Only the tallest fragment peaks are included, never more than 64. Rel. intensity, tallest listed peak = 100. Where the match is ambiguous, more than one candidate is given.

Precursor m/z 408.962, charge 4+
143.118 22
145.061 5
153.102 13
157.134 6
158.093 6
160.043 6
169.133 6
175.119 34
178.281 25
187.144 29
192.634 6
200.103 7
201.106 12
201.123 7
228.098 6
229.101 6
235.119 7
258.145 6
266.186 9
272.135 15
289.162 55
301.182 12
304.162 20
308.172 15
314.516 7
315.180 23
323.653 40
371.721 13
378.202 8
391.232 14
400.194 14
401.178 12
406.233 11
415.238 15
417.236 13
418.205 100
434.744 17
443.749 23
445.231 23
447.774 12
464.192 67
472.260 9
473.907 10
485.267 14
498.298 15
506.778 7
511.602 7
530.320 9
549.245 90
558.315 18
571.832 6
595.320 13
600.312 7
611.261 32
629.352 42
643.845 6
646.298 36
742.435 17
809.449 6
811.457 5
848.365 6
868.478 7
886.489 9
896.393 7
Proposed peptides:
1. GLHHIALSGTPMENR [near certain]
Modifications: none | Explained intensity: 66% | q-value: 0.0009 | Measured neutral mass: 1631.819 Da | Order not fixed by the main ion series: G1-H3
Explained peaks: 143.118 a2, 145.061 internal SG, 153.102 b2-H2O, 158.093 y1-NH3, 175.119 y1, 201.106 internal PM-CO, 201.123 internal LS, 229.101 internal PM, 258.145 internal LSG, 272.135 y2-NH3, 289.162 y2, 308.172 b3, 315.180 b6++, 323.653 y5++, 371.721 b7++, 400.194 y3-H2O, 401.178 y3-NH3, 406.233 b8-H2O++, 415.238 b8++, 417.236 a4, 418.205 y3, 434.744 b9-H2O++, 443.749 b9++, 445.231 b4, 485.267 b10-H2O++, 530.320 a5, 549.245 y4, 558.315 b5, 629.352 b6, 646.298 y5, 742.435 b7, 811.457 b8-H2O, 868.478 b9-H2O, 886.489 b9

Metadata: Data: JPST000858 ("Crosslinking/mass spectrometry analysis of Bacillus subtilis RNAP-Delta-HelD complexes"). Conditions of this sample: organism: Bacillus subtilis; material: purified RNA polymerase complex; genotype: RNAP from helD and rpoE (delta) deletion strain; treatment: none (RNAP alone); extract: SEC-enriched crosslinked peptides; fraction: SEC fraction 9. Proteins were subjected to digestion with trypsin. Which instrument? Orbitrap Fusion Lumos.